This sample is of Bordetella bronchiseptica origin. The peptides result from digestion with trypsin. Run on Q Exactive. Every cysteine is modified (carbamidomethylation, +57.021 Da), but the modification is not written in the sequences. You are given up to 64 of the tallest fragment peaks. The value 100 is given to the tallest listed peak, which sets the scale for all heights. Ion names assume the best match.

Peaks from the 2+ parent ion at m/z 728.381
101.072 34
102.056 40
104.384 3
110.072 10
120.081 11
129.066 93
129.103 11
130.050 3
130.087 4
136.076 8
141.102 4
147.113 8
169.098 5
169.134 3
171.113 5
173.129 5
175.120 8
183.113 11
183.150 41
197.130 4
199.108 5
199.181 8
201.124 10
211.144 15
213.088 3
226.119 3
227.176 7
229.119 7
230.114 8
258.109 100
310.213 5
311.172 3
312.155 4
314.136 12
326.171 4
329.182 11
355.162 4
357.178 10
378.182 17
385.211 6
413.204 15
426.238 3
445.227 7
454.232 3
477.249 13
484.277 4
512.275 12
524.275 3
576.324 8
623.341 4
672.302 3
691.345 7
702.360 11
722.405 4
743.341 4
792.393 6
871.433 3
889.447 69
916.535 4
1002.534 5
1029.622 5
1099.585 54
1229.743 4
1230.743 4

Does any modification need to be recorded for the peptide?
No, nothing to report.

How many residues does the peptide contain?
14 amino acid residues.

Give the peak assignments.
101.072 a2; 102.056 immonium E; 129.066 b2; 129.103 y1-H2O; 130.087 y1-NH3; 147.113 y1; 169.134 VP-CO internal; 171.113 PT-CO internal; 183.150 PI-CO internal; 197.130 VP internal; 199.108 PT internal; 201.124 y2-NH3; 211.144 PI internal; 229.119 EV internal; 230.114 a3; 258.109 b3; 310.213 VPI internal; 314.136 PTD internal; 326.171 EVP internal; 329.182 a4; 357.178 b4; 378.182 y3; 413.204 PTDV internal; 426.238 a5; 445.227 y8^2+; 454.232 b5; 477.249 y4; 512.275 PTDVV internal; 524.275 PIPTD internal; 576.324 y5; 623.341 PIPTDV internal; 672.302 PTDVVC internal; 691.345 y6; 792.393 y7; 871.433 y8-H2O; 889.447 y8; 1002.534 y9; 1099.585 y10

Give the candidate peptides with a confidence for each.
GAEVPIPTDVVCAK, 0.99

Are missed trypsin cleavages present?
None were missed.

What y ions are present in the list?
y1, y3, y4, y5, y6, y7, y8, y9 and y10.

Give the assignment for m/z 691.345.
The m/z 691.345 peak is y6, meaning the last 6 residues (DVVCAK), charge 1+.